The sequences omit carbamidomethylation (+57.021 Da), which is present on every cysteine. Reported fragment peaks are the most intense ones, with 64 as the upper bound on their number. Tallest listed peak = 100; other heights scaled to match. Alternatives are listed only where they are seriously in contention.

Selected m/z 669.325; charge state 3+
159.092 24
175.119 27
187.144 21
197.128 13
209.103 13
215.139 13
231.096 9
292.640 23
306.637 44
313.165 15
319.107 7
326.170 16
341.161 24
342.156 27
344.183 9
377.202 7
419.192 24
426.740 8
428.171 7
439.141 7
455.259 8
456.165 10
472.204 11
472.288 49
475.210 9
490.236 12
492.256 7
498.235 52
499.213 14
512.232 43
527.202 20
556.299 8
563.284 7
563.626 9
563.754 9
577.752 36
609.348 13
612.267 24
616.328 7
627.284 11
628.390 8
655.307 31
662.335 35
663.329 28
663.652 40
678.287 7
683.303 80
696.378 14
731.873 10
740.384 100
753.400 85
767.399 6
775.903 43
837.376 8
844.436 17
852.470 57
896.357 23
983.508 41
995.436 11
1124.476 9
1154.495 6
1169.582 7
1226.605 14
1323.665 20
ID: RCGTHAPGWMVGSHPSLR (high)
Formula: C85H132N30O23S2 | Calculated mass: 2004.9523 Da | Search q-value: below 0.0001 | Observed mass: 2004.953 Da | Order not fixed by the main ion series: R1-T4, P15-L17
Identified fragments:
mz,ion
175.119,y1
472.288,y4
609.348,y5
696.378,y6
753.400,y7
377.202,y7(2+)
852.470,y8
426.740,y8(2+)
983.508,y9
492.256,y9(2+)
1169.582,y10
1226.605,y11
1323.665,y12
662.335,y12(2+)
475.210,b4
612.267,b5
306.637,b5(2+)
683.303,b6
342.156,b6(2+)
837.376,b8
419.192,b8(2+)
512.232,b9(2+)
1154.495,b10
577.752,b10(2+)
627.284,b11(2+)
455.259,y4-NH3
655.307,a6
663.329,precursor-H2O(3+)
663.652,precursor-NH3(3+)
209.103,internal HA
319.107,internal CGT
341.161,internal PGW
456.165,internal CGTH
472.204,internal PGWM
159.092,W immonium

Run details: The biological material was derived from Nematostella vectensis. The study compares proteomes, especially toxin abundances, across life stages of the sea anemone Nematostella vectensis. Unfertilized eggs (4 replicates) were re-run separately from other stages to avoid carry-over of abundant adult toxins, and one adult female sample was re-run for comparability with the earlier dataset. Digestion enzyme: trypsin. Spectra were acquired by HCD fragmentation; the instrument was Q Exactive.